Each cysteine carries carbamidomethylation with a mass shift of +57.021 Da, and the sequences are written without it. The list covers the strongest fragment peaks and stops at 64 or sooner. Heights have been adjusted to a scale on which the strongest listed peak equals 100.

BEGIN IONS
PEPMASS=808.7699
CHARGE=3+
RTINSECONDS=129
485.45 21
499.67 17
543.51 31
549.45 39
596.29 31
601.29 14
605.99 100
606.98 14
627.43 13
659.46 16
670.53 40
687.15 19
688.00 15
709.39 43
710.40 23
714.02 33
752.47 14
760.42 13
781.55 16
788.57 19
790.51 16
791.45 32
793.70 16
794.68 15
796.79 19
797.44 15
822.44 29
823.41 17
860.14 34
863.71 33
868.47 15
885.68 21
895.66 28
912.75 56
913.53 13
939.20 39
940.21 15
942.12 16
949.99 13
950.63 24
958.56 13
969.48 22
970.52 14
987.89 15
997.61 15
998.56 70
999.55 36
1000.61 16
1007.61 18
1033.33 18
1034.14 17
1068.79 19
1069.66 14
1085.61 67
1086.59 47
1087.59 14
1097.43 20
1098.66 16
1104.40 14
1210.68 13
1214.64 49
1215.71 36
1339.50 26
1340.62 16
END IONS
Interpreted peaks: 543.51 y11++; 596.29 b6; 605.99 b11++; 659.46 y7; 670.53 b12++; 709.39 b7; 710.40 b7 isotope; 714.02 b13++; 788.57 y8; 822.44 b8; 823.41 b8 isotope; 950.63 y18++; 969.48 b9; 970.52 b9 isotope; 998.56 y10; 999.55 y10 isotope; 1033.33 b19++; 1068.79 b20++; 1085.61 y11; 1086.59 y11 isotope; 1104.40 b21++; 1210.68 b11; 1214.64 y12; 1215.71 y12 isotope
Top candidate: [+26.0157]-IAQADALLM[+15.9949]QLESPLESVLAAAK
Confidence: low, 50%

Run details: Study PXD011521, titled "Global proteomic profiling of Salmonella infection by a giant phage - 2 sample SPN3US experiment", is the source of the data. Protease for the digest: trypsin. Instrument | LTQ Orbitrap Velos. MS2 resolution: low (0.5 m/z tolerance).